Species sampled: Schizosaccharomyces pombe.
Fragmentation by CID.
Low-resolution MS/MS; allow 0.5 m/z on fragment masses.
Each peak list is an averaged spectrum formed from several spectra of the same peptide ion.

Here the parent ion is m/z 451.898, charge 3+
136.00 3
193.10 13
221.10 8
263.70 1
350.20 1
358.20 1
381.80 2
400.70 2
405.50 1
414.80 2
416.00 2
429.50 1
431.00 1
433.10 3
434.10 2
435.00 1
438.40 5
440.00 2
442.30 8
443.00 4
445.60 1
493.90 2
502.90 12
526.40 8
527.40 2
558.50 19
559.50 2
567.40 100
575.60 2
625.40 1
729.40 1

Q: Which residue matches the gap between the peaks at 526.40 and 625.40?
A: The peaks are 99.00 apart, matching valine (V) with residue mass 99.07.

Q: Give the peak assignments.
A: 526.40 (y5), 625.40 (y6), 438.40 (y8²⁺), 502.90 (y9²⁺), 567.40 (y10²⁺), 433.10 (y11³⁺), 221.10 (b2), 493.90 (y9-H2O²⁺), 558.50 (y10-H2O²⁺), 193.10 (a2), 136.00 (imm Y), 527.40 (y5 M+1)

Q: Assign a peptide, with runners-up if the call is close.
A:
- GYEEIHVPAPNK 0.99

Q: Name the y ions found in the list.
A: y5, y6, y8, y9, y10 and y11.